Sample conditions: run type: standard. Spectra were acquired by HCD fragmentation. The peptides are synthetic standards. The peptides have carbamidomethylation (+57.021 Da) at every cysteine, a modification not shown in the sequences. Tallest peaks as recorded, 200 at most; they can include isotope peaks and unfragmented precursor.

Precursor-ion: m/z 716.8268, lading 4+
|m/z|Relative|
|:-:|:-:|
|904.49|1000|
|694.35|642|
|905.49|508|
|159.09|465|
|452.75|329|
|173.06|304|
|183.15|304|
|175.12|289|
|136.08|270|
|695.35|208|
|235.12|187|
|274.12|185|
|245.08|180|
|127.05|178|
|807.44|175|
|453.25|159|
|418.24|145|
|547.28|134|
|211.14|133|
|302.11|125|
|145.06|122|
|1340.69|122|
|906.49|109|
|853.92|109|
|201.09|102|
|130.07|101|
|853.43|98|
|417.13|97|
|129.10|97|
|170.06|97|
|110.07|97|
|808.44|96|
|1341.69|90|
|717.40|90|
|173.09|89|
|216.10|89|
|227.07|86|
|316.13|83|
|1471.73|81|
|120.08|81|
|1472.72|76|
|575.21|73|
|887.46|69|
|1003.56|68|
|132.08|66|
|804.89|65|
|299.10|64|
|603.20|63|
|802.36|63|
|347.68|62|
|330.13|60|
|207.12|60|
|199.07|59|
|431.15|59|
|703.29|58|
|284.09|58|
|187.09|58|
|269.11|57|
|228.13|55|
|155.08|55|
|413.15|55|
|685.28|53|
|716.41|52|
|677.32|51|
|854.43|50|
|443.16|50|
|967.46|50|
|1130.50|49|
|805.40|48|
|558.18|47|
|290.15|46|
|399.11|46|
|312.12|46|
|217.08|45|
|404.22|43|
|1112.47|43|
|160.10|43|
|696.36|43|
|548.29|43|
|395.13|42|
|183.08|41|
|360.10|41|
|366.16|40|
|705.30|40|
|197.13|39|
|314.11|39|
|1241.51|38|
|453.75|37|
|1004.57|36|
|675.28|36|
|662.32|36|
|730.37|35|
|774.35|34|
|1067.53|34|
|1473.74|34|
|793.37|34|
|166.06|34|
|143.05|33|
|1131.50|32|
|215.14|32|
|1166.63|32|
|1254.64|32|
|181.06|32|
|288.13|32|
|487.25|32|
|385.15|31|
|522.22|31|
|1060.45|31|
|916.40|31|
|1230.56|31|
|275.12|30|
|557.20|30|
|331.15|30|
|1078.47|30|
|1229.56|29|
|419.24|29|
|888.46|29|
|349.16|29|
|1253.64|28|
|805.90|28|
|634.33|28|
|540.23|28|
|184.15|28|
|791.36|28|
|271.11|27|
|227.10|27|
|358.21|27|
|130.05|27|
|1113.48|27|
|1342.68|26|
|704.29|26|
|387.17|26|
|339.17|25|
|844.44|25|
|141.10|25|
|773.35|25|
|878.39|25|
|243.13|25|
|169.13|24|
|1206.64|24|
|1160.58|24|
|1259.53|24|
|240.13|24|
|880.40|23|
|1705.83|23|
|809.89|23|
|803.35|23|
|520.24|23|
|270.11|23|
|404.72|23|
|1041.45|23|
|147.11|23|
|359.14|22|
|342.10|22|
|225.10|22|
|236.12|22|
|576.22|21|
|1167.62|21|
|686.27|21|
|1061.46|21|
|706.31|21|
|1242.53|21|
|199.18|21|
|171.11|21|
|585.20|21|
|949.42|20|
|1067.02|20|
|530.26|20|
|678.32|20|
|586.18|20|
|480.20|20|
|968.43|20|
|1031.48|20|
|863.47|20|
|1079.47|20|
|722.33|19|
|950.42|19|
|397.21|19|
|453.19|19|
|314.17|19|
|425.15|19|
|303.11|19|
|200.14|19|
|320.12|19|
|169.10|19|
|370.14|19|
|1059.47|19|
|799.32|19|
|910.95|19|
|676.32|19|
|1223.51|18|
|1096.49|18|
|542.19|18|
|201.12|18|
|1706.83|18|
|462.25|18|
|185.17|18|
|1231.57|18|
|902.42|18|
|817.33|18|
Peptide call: GDEDWEAEINPHMSSYVPIFEKDR (prob. 99%)
Formula: C126H182N32O43S | Share of listed intensity explained: 71% | Backbone bonds with an ion: 18 of 23 | Precursor neutral mass: 2863.278 Da
Ions assigned: 110.07 H immonium, 120.08 F immonium, 136.08 Y immonium, 145.06 a(2), 159.09 W immonium, 160.10 W immonium 13C, 169.13 internal VP-CO, 173.06 b(2), 173.09 internal EA-CO, 175.12 y(1), 183.08 internal EA-H2O, 183.15 internal PI-CO, 184.15 internal PI-CO 13C, 197.13 internal VP, 200.14 internal IN-CO, 201.09 internal EA, 207.12 internal PH-CO, 211.14 internal PI, 215.14 internal EI-CO, 217.08 internal DE-CO, 227.07 internal DE-H2O, 228.13 internal IN, 235.12 internal PH, 236.12 internal PH 13C, 243.13 internal EI, 245.08 internal DE, 269.11 internal HM, 270.11 internal HM 13C, 284.09 b(3)-H2O, 288.13 internal WE-CO, 290.15 y(2), 312.12 internal EAE-H2O, 314.17 internal AEI, 316.13 internal WE, 330.13 internal EAE, 339.17 y(5)-NH3(2+), 347.68 y(5)(2+), 349.16 internal NPH, 358.21 internal PIF, 360.10 internal DED, 366.16 internal PHM, 387.17 internal WEA, 399.11 b(4)-H2O, 404.22 y(6)(2+), 404.72 y(6)(2+) 13C, 413.15 internal EDW-H2O, 417.13 b(4), 418.24 y(3), 419.24 y(3) 13C, 431.15 internal EDW, 452.75 y(7)(2+), 453.19 internal PHMS, 453.25 y(7)(2+) 13C, 453.75 y(7)(2+) 13C2, 462.25 internal INPH, 480.20 internal NPHM, 487.25 internal PIFE, 520.24 internal FEKD, 530.26 y(4)-NH3, 540.23 internal PHMSS, 547.28 y(4), 575.21 a(5), 576.22 a(5) 13C, 585.20 b(5)-H2O, 603.20 b(5), 677.32 y(5)-NH3, 678.32 y(5)-NH3 13C, 694.35 y(5), 695.35 y(5) 13C, 696.36 y(5) 13C2, 703.29 internal PHMSSY, 704.29 internal PHMSSY 13C, 804.89 y(13)(2+), 805.40 y(13)(2+) 13C, 805.90 y(13)(2+) 13C2, 807.44 y(6), 808.44 y(6) 13C, 853.43 y(14)(2+), 853.92 y(14)(2+) 13C, 854.43 y(14)(2+) 13C2, 887.46 y(7)-NH3, 904.49 y(7), 905.49 y(7) 13C, 906.49 y(7) 13C2, 1003.56 y(8), 1004.57 y(8) 13C, 1067.02 y(18)(2+), 1067.53 y(18)(2+) 13C, 1166.63 y(9), 1253.64 y(10), 1254.64 y(10) 13C, 1340.69 y(11), 1341.69 y(11) 13C, 1342.68 y(11) 13C2, 1471.73 y(12), 1705.83 y(14), 1706.83 y(14) 13C